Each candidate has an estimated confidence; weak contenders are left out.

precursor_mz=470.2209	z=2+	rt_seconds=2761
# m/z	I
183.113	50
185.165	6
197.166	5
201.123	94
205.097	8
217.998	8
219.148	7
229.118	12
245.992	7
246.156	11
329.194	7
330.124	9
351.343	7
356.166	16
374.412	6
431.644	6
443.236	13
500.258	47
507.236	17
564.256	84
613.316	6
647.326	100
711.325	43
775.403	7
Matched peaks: {"y2": 246.156, "y4": 507.236, "y5": 564.256, "y6": 711.325, "y6^2": 356.166, "b2": 229.118, "y3-CH4SO": 329.194, "y4-CH4SO": 443.236, "y5-CH4SO": 500.258, "y6-CH4SO": 647.326, "a2": 201.123, "internal FG": 205.097}
ID: EVFGNM[Oxidation]AR (0.99)
Modifications: oxidation on M6; Theoretical neutral mass: 938.4280 Da; Error: -0.8 ppm; Backbone bonds with an ion: 4 of 7; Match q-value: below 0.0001; Protein: Type III pantothenate kinase (coaX, Q8KCK7); Neutral mass: 938.427 Da; Order not shown by the fragments: E1-V2, N5-M6, A7-R8

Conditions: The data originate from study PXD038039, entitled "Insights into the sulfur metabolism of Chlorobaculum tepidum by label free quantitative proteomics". Taxonomy: Chlorobaculum tepidum TLS. Enzyme used for proteolysis: trypsin. Ions fragmented via HCD.